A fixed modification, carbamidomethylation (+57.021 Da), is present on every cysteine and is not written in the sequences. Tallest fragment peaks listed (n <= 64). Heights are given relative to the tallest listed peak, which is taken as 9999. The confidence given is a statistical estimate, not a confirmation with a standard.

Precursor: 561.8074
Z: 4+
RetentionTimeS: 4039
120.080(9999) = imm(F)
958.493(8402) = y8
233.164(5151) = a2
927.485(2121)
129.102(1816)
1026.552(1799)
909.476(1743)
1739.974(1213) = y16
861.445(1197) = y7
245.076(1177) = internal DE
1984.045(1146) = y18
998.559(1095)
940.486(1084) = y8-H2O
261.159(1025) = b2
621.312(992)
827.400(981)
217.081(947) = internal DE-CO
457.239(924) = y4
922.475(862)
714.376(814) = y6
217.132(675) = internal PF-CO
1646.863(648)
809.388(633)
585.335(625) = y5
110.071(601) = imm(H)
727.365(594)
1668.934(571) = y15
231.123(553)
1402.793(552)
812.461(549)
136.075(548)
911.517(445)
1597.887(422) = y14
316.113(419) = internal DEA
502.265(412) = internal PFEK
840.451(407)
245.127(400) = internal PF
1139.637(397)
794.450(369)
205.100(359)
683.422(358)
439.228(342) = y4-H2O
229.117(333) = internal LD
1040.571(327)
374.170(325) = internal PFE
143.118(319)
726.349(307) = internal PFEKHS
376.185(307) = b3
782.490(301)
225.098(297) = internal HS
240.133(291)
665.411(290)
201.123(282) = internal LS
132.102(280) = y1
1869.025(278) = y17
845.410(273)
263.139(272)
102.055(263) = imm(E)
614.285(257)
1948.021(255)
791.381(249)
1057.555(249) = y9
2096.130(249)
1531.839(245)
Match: FLDEAAARLLSVPFEKHSTL [almost certain]
Modifications: none; Formula: C103H162N26O30; Calculated monoisotopic mass: 2243.1950 Da; Cleavages seen: 12 of 19; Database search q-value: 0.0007; Protein match: 6-phosphogluconolactonase (Pgls, Q9CQ60); Taxon: Mus musculus; Observed mass: 2243.200 Da

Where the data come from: Sample species: Mus musculus. No protease was added before measurement. The instrument in this experiment was Q Exactive.